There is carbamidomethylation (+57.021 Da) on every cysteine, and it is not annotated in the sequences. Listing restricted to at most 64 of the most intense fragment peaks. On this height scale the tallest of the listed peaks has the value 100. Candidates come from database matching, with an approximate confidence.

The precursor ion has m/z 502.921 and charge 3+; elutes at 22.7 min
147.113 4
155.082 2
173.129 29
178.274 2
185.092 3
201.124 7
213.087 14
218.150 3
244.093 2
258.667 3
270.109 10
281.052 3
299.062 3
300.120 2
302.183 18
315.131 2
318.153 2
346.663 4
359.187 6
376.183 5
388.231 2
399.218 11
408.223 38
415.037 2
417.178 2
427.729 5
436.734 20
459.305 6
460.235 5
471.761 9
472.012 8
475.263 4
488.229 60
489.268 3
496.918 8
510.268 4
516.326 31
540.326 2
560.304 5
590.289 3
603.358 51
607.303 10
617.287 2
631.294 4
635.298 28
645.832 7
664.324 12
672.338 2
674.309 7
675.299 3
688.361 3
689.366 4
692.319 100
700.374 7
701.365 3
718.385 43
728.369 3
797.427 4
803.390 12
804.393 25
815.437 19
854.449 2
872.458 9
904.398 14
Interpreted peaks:
147.113  y1
459.305  y4
516.326  y5
258.667  y5^2+
603.358  y6
302.183  y6^2+
718.385  y7
815.437  y8
408.223  y8^2+
872.458  y9
436.734  y9^2+
510.268  y10^2+
359.187  b3
488.229  b4
635.298  b5
318.153  b5^2+
692.319  b6
346.663  b6^2+
904.398  b8
631.294  b12^2+
700.374  y7-H2O
701.365  y7-NH3
797.427  y8-H2O
399.218  y8-H2O^2+
854.449  y9-H2O
427.729  y9-H2O^2+
617.287  b5-H2O
674.309  b6-H2O
675.299  b6-NH3
460.235  a4
607.303  a5
664.324  a6
496.918  prec-H2O^3+
155.082  int. GP
185.092  int. PD-CO
213.087  int. PD
270.109  int. GPD
300.120  int. PDS
417.178  int. FGPD
Potential peptides:
1. RMAEFGPDSGGRVK | 99%
Elemental formula: C63H103N21O20S
Calculated monoisotopic mass: 1505.7409 Da
Intensity explained: 79%
Cleavages seen: 10 of 13
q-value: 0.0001
Observed mass: 1505.741 Da
Likely co-fragmented peptide: SLDQAINDK [z=2] - b2 201.124, y3 376.183, y4 489.268, y5 560.304, y6 688.361, y7 803.390

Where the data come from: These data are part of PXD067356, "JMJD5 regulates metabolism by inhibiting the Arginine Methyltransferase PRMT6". The study covers Homo sapiens and Mus musculus. The study asks how the dioxygenase JMJD5 acts on its targets and identifies arginine hydroxylation of ISY1, which then inhibits PRMT6. These runs analyse ISY1 in the presence of wild-type or catalytically dead JMJD5, in triplicate, presumably to detect the JMJD5-dependent hydroxylation. Sample details: genotype: JMJD5 wild type. Peptides were generated by digestion with trypsin. The fragmentation method was HCD, and the measurements were made on Orbitrap Fusion Lumos.